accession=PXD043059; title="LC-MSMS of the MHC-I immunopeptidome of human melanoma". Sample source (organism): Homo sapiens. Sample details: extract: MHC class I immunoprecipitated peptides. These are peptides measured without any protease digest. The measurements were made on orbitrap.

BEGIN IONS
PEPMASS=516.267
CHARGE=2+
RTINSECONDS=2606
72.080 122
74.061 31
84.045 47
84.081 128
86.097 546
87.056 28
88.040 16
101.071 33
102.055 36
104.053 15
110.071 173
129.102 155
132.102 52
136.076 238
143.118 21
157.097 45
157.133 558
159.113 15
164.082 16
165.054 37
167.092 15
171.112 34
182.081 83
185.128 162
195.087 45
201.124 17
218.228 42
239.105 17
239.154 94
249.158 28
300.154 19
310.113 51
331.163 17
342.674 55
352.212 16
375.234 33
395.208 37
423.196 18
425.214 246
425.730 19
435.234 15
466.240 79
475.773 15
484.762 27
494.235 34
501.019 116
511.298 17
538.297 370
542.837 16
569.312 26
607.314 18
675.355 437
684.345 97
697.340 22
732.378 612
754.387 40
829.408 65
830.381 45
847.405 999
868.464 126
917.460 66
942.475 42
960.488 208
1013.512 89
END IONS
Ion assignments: y1 (182.081) | y3 (425.214) | y4 (538.297) | y5 (675.355) | y6 (732.378) | y7 (847.405) | y8 (960.488) | b2 (185.128) | b3 (300.154) | b5 (494.235) | b6 (607.314) | b8²⁺ (425.730) | y7-NH3 (830.381) | y8-H2O (942.475) | a2 (157.133) | a5 (466.240) | internal GH-CO (167.092) | internal GH (195.087) | internal LS (201.124) | internal DGH (310.113) | internal LDGH (423.196) | immonium L/I (86.097) | immonium D (88.040) | immonium H (110.071) | immonium Y (136.076)
Candidate peptides:
- ALDGHLSRY (confidence 0.99)
Modified residues: none
Formula: C45H70N14O14
Calculated monoisotopic mass: 1030.5196 Da
Intensity explained: 73%
Residues the ladder does not order: S7-R8